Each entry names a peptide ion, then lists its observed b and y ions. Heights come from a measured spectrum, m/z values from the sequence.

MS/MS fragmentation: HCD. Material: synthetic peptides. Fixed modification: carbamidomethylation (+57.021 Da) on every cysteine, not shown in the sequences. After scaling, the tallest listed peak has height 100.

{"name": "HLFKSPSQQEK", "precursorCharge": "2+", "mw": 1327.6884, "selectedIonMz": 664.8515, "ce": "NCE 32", "mzs": [147.113, 251.150, 276.155, 398.219, 404.214, 463.248, 466.246, 526.314, 527.277, 532.273, 539.780, 591.799, 596.322, 613.346, 619.305, 716.357, 803.389, 925.489, 931.484, 1053.548, 1078.553, 1182.590, 1191.637], "intensities": [7, 100, 4, 15, 6, 2, 2, 4, 2, 4, 2, 5, 7, 5, 3, 37, 42, 4, 27, 3, 88, 3, 15], "ion": ["y1", "b2", "y2", "b3", "y3", "b8^2", "y8^2", "b4", "b9^2", "y4", "y9^2", "b10^2", "y10^2", "b5", "y5", "y6", "y7", "b8", "y8", "b9", "y9", "b10", "y10"]}

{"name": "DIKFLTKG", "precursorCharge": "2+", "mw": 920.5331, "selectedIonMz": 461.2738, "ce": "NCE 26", "mzs": [204.134, 229.118, 305.182, 347.218, 357.213, 403.760, 418.266, 423.758, 504.282, 565.334, 617.366, 693.429, 718.413], "intensities": [26, 18, 17, 61, 4, 100, 17, 5, 13, 63, 12, 71, 18], "ion": ["y2", "b2", "y3", "y6^2", "b3", "y7^2", "y4", "b7^2", "b4", "y5", "b5", "y6", "b6"]}

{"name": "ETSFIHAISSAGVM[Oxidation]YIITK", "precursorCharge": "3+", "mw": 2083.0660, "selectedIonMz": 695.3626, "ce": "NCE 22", "mzs": [147.113, 231.098, 248.160, 361.245, 392.717, 442.252, 450.235, 470.762, 474.329, 506.281, 537.267, 549.797, 572.785, 593.313, 601.296, 637.392, 650.830, 715.341, 724.348, 753.903, 784.427, 786.378, 805.880, 862.422, 883.496, 899.462, 918.964, 927.495, 940.517, 969.487, 978.019, 986.494, 1011.554, 1098.586, 1144.563, 1185.618, 1201.585, 1300.653], "intensities": [20, 9, 31, 35, 24, 26, 9, 41, 10, 34, 8, 18, 9, 19, 17, 37, 12, 18, 20, 9, 97, 4, 10, 16, 20, 12, 11, 55, 100, 4, 4, 9, 16, 10, 8, 24, 17, 5], "ion": ["y1", "b2", "y2", "y3", "y6^2", "y7^2", "b8^2", "y8^2", "y4", "y9^2", "b10^2", "y10^2", "b11^2", "y11^2", "b12^2", "y5", "b13^2", "b6", "b14^2", "y14^2", "y6", "b7", "b15^2", "b16^2", "y7", "b8", "b17^2", "y17^2", "y8", "b18^2", "y18^2", "b9", "y9", "y10", "b11", "y11", "b12", "b13"]}

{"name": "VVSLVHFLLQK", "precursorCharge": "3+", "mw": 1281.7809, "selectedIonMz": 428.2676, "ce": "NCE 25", "mzs": [147.113, 199.144, 275.171, 286.176, 388.255, 393.237, 399.260, 442.771, 499.313, 501.340, 542.829, 592.364, 648.408, 785.467, 884.535, 997.619], "intensities": [6, 13, 3, 1, 3, 13, 1, 12, 5, 3, 100, 31, 9, 14, 7, 1], "ion": ["y1", "b2", "y2", "b3", "y3", "y6^2", "b4", "y7^2", "y8^2", "y4", "y9^2", "y10^2", "y5", "y6", "y7", "y8"]}

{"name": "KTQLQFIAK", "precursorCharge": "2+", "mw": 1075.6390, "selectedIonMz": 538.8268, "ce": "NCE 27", "mzs": [147.113, 218.150, 230.150, 300.179, 331.234, 358.208, 373.713, 424.255, 430.255, 465.774, 471.293, 474.779, 478.302, 599.351, 606.361, 719.445, 746.420, 847.504, 859.504, 930.541, 948.551], "intensities": [85, 89, 13, 4, 13, 3, 12, 3, 3, 3, 6, 9, 18, 18, 18, 29, 46, 39, 58, 59, 100], "ion": ["y1", "y2", "b2", "b5^2", "y3", "b3", "b6^2", "y7^2", "b7^2", "b8^2", "b4", "y8^2", "y4", "b5", "y5", "y6", "b6", "y7", "b7", "b8", "y8"]}

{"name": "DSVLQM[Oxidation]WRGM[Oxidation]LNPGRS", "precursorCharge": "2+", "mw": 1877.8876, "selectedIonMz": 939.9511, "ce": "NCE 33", "mzs": [203.066, 302.135, 415.219, 416.225, 530.268, 543.277, 595.298, 643.352, 847.409, 882.438, 887.430], "intensities": [16, 50, 46, 100, 32, 15, 19, 24, 27, 68, 40], "ion": ["b2", "b3", "b4", "y4", "y5", "b5", "y10^2", "y6", "y8", "y15^2", "b15^2"]}

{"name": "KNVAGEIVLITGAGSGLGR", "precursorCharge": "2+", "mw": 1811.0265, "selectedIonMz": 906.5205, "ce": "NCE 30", "mzs": [175.119, 232.140, 243.145, 342.214, 402.246, 413.251, 470.272, 489.278, 546.299, 599.315, 617.337, 674.358, 712.399, 775.406, 811.467, 888.490, 924.551, 1001.574, 1037.635, 1100.642, 1138.683, 1213.726, 1342.769, 1399.790, 1470.828, 1569.896, 1683.939], "intensities": [9, 6, 13, 23, 3, 30, 14, 3, 15, 30, 8, 36, 52, 75, 41, 71, 33, 86, 25, 100, 11, 55, 18, 71, 51, 20, 9], "ion": ["y1", "y2", "b2", "b3", "y4", "b4", "b5", "y5", "y6", "b6", "y7", "y8", "b7", "y9", "b8", "y10", "b9", "y11", "b10", "y12", "b11", "y13", "y14", "y15", "y16", "y17", "y18"]}

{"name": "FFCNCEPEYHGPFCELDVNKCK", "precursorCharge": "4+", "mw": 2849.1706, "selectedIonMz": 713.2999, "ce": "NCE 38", "mzs": [147.113, 295.144, 307.143, 324.679, 382.192, 435.238, 438.734, 455.175, 503.255, 549.281, 648.350, 664.970, 733.842, 763.377, 802.371, 876.461, 996.951, 1005.503, 1165.534, 1409.655, 1466.677], "intensities": [37, 30, 100, 6, 8, 33, 10, 14, 5, 45, 36, 8, 8, 50, 17, 30, 21, 14, 15, 9, 19], "ion": ["y1", "b2", "y2", "y5^2", "y6^2", "y3", "y7^2", "b3", "y8^2", "y4", "y5", "y16^3", "y12^2", "y6", "y13^2", "y7", "y16^2", "y8", "y9", "y11", "y12"]}

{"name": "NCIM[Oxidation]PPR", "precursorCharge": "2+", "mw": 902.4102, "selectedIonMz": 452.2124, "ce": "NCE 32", "mzs": [175.119, 258.634, 272.172, 275.081, 315.176, 369.224, 388.165, 395.191, 516.260, 535.200, 629.344, 789.375], "intensities": [16, 5, 9, 41, 2, 100, 15, 5, 79, 2, 77, 7], "ion": ["y1", "y4^2", "y2", "b2", "y5^2", "y3", "b3", "y6^2", "y4", "b4", "y5", "y6"]}

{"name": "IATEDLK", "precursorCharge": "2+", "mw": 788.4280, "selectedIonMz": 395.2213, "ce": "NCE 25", "mzs": [147.113, 185.128, 260.197, 286.176, 303.161, 338.679, 375.224, 415.219, 504.266, 530.246, 605.314, 643.330, 676.351], "intensities": [9, 61, 54, 3, 3, 1, 11, 1, 7, 5, 100, 1, 91], "ion": ["y1", "b2", "y2", "b3", "y5^2", "y6^2", "y3", "b4", "y4", "b5", "y5", "b6", "y6"]}

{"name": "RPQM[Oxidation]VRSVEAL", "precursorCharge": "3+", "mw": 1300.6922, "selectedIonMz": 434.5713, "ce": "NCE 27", "mzs": [132.102, 203.139, 254.161, 382.220, 392.716, 436.232, 485.766, 518.282, 529.255, 550.287, 585.806, 674.383], "intensities": [26, 9, 1, 1, 1, 2, 9, 23, 1, 100, 88, 1], "ion": ["y1", "y2", "b2", "b3", "b6^2", "b7^2", "b8^2", "y5", "b4", "b9^2", "b10^2", "y6"]}

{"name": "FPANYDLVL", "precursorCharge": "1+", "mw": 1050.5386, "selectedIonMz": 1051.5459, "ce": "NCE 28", "mzs": [245.128, 316.166, 430.208, 593.272, 708.299, 821.383, 904.477, 920.451], "intensities": [13, 14, 35, 43, 100, 74, 13, 88], "ion": ["b2", "b3", "b4", "b5", "b6", "b7", "y8", "b8"]}

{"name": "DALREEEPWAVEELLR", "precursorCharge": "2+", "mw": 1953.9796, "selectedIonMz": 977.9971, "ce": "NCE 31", "mzs": [175.119, 288.203, 300.155, 401.287, 456.257, 530.330, 585.299, 599.280, 648.815, 659.372, 713.336, 714.342, 758.441, 829.478, 834.399, 843.384, 920.484, 1112.610, 1126.516, 1197.553, 1241.652, 1296.622, 1370.695, 1425.664, 1499.738, 1554.707], "intensities": [22, 2, 2, 11, 3, 15, 2, 7, 3, 6, 5, 13, 5, 5, 2, 26, 100, 43, 3, 6, 12, 3, 5, 8, 7, 4], "ion": ["y1", "y2", "b3", "y3", "b4", "y4", "b5", "b10^2", "b11^2", "y5", "b12^2", "b6", "y6", "y7", "b14^2", "b7", "y15^2", "y9", "b9", "b10", "y10", "b11", "y11", "b12", "y12", "b13"]}